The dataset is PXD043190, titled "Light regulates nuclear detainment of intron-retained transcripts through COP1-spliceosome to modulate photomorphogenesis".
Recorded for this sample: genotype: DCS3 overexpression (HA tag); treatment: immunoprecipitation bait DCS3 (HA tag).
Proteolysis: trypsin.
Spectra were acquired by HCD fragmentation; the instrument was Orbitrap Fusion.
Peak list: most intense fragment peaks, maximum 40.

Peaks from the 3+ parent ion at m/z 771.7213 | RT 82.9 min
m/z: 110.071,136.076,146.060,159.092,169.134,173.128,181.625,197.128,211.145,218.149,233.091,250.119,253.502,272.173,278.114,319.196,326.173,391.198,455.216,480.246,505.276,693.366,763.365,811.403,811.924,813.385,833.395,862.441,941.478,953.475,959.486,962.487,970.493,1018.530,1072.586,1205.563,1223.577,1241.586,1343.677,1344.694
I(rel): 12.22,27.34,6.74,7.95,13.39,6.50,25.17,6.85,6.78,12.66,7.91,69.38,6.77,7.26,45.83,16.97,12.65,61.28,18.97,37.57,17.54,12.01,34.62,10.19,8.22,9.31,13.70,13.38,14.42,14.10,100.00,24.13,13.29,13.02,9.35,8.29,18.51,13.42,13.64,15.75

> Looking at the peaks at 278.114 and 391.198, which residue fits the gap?
The distance between the peaks is 113.084, which fits the residue mass of leucine or isoleucine (L/I), 113.084.

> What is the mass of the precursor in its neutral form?
2312.142 Da, obtained as 3 × (m/z − 1.00728).

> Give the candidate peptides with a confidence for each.
NYLVQAGHSPSSIPVEEWTAK [0.99]

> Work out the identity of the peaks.
959.486	y8
250.119	a2
391.198	b3
278.114	b2
480.246	y8^2
763.365	y6
136.076	imm. Y
455.216	PVEE internal
1223.577	b12-H2O
505.276	y4
319.196	y3
941.478	y8-H2O
953.475	y18-NH3^2
1343.677	y12
1241.586	b12
169.134	PV-CO internal
862.441	y7
970.493	b9
1018.530	y19^2
218.149	y2
326.173	PVE internal
110.071	imm. H
1072.586	y9
159.092	imm. W
197.128	PV internal
211.145	IP internal

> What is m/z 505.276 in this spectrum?
You are looking at y4 at m/z 505.276, which corresponds to the last 4 residues (WTAK), charge 1+.

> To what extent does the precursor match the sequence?
The mass error is -0.7 ppm, as the calculated m/z is 771.7218.